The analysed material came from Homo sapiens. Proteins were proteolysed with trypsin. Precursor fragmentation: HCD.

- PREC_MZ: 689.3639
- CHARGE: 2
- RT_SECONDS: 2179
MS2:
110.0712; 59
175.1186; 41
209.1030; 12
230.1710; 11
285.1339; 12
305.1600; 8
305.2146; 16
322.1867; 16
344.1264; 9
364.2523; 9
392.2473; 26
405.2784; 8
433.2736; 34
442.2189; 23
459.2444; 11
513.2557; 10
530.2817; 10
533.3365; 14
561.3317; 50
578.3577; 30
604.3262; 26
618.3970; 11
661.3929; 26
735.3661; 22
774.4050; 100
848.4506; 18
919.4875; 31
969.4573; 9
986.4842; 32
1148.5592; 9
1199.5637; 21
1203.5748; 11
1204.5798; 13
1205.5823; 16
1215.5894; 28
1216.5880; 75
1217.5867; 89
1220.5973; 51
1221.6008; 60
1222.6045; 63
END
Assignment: (tmtpro)-SPDMLAHFR (confidence 99%)
Elemental formula: C55[13C]7H97N15[15N]2O16S | Mass error: -4.6 ppm | Matched intensity: 45% | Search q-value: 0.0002 | Source protein: AP-1 complex subunit gamma-1 (AP1G1, O43747) | Residues: 205-213 | Taxon: Homo sapiens | Measured neutral mass: 1376.713 Da
Annotation: 175.1186 y1 | 322.1867 y2 | 459.2444 y3 | 530.2817 y4 | 774.4050 y6 | 986.4842 y8 | 392.2473 b1 | 604.3262 b3 | 735.3661 b4 | 848.4506 b5 | 919.4875 b6 | 305.1600 y2-NH3 | 442.2189 y3-NH3 | 513.2557 y4-NH3 | 969.4573 y8-NH3 | 364.2523 a1 | 209.1030 AH internal | 285.1339 HF internal | 344.1264 PDM internal | 110.0712 immonium H | 305.2146 tag ion